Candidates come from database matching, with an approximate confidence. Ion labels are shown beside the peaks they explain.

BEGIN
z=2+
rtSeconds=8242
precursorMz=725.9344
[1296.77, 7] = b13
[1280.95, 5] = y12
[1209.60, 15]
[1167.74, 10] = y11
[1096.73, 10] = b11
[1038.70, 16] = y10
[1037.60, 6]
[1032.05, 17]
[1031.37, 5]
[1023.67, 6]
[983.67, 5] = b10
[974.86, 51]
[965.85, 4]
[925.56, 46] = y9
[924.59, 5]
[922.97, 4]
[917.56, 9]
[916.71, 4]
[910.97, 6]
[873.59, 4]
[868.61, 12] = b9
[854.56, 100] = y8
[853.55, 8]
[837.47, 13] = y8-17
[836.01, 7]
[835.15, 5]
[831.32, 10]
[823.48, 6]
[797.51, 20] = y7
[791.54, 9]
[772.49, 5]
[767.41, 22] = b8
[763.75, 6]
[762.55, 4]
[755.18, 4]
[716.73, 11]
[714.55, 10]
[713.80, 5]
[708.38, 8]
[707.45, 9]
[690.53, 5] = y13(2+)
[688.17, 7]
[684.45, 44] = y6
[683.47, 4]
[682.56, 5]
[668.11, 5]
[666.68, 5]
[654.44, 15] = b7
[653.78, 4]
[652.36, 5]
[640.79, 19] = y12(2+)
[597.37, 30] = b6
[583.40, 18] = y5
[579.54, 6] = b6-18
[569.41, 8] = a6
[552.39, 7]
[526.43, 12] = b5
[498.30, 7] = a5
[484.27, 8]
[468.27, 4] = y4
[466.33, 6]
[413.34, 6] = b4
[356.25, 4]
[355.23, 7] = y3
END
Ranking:
1. AVLELAGITDILSK[+8.0142] [0.99]
Formula: C59[13C]6H115N13[15N]2O21
Backbone bonds with an ion: 12 of 13
Species: Staphylococcus aureus

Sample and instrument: The sample under study is from Staphylococcus aureus subsp. aureus str. Newman. Protein cleavage by trypsin. The method of fragmentation was CID. MS2 resolution: low (0.5 m/z tolerance).